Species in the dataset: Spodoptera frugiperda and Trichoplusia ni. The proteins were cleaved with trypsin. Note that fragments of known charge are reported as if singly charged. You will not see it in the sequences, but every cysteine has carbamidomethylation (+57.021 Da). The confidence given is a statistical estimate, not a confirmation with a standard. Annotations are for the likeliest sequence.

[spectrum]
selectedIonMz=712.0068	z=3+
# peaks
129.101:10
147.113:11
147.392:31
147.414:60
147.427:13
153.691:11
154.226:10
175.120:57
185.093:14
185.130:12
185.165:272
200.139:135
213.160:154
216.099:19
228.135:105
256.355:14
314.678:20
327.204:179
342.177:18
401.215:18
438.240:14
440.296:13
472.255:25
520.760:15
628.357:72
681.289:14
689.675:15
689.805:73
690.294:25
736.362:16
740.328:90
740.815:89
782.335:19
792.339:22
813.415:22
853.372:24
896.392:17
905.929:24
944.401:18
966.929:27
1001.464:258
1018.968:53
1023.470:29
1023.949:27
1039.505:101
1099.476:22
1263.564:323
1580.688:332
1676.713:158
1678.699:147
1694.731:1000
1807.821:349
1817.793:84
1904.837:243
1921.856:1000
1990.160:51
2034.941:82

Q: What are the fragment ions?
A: 175.120 is y1; 401.215 is y3; 472.255 is y4; 628.357 is y5; 314.678 is y5++; 1001.464 is y8; 1263.564 is y10; 689.805 is y11++; 740.328 is y12++; 1580.688 is y13; 1694.731 is y14; 1807.821 is y15; 1921.856 is y16; 2034.941 is y17; 213.160 is b2; 327.204 is b3; 1099.476 is y9-NH3; 681.289 is y11-NH3++; 782.335 is y13-NH3++; 1676.713 is y14-H2O; 1904.837 is y16-NH3; 185.165 is a2; 200.139 is int. LN-CO; 216.099 is int. NT; 228.135 is int. LN; 342.177 is int. NIN

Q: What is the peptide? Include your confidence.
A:
* VLNINTTDFDEEDRAPER, firm

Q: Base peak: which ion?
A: m/z 1694.731 is labelled y14, which refers to the last 14 residues (NTTDFDEEDRAPER), charge 1+.

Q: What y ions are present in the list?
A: y1, y3, y4, y5, y8, y10, y11, y12, y13, y14, y15, y16 and y17.

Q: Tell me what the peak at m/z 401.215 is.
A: The peak at m/z 401.215 is the ion y3, which here means the last 3 residues (PER), charge 1+.